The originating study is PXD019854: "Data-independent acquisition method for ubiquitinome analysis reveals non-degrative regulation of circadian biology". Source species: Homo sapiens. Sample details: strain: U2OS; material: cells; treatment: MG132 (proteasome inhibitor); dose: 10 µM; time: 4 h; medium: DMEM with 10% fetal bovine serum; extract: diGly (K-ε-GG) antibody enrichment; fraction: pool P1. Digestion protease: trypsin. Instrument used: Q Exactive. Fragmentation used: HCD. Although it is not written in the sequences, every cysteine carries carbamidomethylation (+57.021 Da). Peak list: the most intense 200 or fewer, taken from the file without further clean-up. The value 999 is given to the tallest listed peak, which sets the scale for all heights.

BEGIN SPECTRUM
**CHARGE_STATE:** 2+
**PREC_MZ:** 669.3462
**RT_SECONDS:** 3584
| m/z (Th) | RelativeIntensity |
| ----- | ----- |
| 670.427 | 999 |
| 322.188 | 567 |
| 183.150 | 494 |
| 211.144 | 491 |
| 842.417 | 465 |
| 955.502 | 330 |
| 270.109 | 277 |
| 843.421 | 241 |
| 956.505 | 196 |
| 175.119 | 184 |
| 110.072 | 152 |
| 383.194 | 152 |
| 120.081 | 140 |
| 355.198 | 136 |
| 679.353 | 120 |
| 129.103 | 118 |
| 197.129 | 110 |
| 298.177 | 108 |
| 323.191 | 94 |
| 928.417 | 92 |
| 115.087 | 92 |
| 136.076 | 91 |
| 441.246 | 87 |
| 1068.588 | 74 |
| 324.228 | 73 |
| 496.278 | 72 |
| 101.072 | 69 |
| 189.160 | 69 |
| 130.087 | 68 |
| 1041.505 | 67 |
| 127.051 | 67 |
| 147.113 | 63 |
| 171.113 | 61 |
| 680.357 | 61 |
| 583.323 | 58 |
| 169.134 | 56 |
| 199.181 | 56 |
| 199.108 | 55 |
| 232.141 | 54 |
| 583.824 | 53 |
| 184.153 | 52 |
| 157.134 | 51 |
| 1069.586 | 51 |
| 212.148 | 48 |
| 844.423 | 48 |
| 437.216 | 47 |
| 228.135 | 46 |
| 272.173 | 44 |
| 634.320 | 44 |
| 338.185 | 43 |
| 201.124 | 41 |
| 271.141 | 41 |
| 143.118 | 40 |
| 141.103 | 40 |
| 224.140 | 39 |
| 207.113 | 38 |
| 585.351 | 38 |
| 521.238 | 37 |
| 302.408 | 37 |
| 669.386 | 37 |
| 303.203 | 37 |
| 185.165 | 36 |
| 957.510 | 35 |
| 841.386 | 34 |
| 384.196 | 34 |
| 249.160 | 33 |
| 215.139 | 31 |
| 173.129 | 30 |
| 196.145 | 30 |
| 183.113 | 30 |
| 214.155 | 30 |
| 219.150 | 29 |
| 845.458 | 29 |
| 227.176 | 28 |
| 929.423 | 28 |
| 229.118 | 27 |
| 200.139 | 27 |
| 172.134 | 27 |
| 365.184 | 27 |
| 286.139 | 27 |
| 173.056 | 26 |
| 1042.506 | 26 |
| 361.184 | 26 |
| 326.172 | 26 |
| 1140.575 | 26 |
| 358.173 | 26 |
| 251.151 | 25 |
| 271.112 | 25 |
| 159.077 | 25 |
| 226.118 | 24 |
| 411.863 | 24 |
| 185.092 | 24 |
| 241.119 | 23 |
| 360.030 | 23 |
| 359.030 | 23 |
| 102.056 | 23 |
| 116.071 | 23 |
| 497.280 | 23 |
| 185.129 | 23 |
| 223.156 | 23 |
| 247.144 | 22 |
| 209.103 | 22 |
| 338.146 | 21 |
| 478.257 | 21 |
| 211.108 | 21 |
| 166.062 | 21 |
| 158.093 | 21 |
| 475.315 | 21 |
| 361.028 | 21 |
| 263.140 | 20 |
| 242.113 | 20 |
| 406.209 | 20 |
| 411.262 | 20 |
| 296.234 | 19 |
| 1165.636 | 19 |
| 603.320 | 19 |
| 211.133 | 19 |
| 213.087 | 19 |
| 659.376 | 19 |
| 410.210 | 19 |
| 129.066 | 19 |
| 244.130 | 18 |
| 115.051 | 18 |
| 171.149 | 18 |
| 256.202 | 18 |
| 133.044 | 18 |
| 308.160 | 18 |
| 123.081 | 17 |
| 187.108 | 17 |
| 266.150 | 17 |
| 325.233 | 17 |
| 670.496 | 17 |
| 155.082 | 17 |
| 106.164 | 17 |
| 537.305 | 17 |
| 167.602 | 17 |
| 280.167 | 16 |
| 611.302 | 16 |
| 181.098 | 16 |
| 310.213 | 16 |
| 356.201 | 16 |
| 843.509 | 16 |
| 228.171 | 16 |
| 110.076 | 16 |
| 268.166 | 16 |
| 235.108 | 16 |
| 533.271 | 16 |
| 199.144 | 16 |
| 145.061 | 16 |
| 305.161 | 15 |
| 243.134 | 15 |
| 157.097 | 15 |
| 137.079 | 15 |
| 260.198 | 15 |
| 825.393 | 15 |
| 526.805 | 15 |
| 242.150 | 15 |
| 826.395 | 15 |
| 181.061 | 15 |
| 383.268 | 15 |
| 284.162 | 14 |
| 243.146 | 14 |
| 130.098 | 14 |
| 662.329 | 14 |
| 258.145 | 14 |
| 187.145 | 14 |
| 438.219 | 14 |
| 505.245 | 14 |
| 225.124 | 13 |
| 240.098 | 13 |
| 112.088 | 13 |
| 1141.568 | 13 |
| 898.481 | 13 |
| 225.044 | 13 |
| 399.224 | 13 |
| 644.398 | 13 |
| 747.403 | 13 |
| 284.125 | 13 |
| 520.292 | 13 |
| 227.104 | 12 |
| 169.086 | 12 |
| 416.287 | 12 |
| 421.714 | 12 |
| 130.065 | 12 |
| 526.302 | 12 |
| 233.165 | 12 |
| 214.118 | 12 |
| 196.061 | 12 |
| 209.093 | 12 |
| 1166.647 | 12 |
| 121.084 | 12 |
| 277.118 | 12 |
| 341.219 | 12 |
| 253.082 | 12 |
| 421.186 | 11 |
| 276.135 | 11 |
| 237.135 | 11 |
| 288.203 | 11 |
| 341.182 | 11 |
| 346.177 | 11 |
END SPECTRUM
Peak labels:
175.119 → y1 +R
322.188 → y2 +F
437.216 → y3 +D
679.353 → y4 +K(gg)
842.417 → y5 +Y
421.714 → y5++
955.502 → y6 +I
478.257 → y6++
1068.588 → y7 +L
1165.636 → y8 +P
583.323 → y8++
173.056 → b2 +GD
270.109 → b3 +P
383.194 → b4 +L
496.278 → b5 +I
158.093 → y1-NH3
305.161 → y2-NH3
662.329 → y4-NH3
825.393 → y5-NH3
365.184 → b4-H2O
145.061 → a2
242.113 → a3
355.198 → a4
324.228 → int PLI
326.172 → int DPL
505.245 → int K(gg)DF
521.238 → int YK(gg)D
634.320 → int IYK(gg)D
112.088 → imm. R-NH3
120.081 → imm. F
136.076 → imm. Y
121.084 → imm. F iso1
137.079 → imm. Y iso1
271.112 → b3 iso1
323.191 → y2 iso1
325.233 → int PLI iso1
356.201 → a4 iso1
384.196 → b4 iso1
438.219 → y3 iso1
497.280 → b5 iso1
583.824 → y8++ iso1
680.357 → y4 iso1
826.395 → y5-NH3 iso1
843.421 → y5 iso1
844.423 → y5 iso2
956.505 → y6 iso1
957.510 → y6 iso2
1069.586 → y7 iso1
1166.647 → y8 iso1
Top candidate: GDPLIYK(gg)DFR
Assignment confidence: 0.99
Other contenders: none in contention
Modifications: a diglycine remnant of ubiquitin on K7 | Explained intensity: 40% | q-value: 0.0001 | Source protein: AP-4 complex subunit mu-1 (AP4M1, O00189) | Position in protein: 12-21 | Observed mass: 1336.678 Da | Order taken from the database: G1-D2